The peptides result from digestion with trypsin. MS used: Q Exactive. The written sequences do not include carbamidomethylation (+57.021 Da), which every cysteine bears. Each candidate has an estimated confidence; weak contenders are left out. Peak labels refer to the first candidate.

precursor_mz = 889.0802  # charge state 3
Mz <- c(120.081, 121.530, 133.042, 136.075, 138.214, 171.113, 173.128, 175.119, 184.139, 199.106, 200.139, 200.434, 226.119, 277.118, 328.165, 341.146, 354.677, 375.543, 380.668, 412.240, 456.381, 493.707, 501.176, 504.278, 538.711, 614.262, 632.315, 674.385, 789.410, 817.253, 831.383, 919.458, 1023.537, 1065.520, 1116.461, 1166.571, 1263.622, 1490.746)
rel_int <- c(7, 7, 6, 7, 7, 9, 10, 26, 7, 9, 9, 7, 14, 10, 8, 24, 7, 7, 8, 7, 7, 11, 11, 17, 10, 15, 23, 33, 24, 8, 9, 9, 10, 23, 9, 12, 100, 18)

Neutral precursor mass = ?
From (m/z − 1.00728) × 3 we get 2664.219 Da.

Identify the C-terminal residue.
Arginine, i.e. R.

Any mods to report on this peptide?
No modifications to list.

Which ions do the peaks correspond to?
  175.119 y1 +R
  504.278 y4 +LTD
  674.385 y6 +AV
  789.410 y7 +D
  1065.520 y9 +FE
  1166.571 y10 +T
  1263.622 y11 +P
  632.315 y11++
  1490.746 y13 +NL
  226.119 b2 +PQ
  341.146 b3 +D
  501.176 b4 +C
  614.262 b5 +I
  171.113 int AV
  199.106 int PT
  277.118 int FE
  120.081 F immonium
  133.042 C(cam) immonium

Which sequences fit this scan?
PQDCISTNCVNLPTFEDAVLTDR
Match confidence: 0.99

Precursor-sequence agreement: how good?
m/z (calc) = 889.0793; error = +1.1 ppm.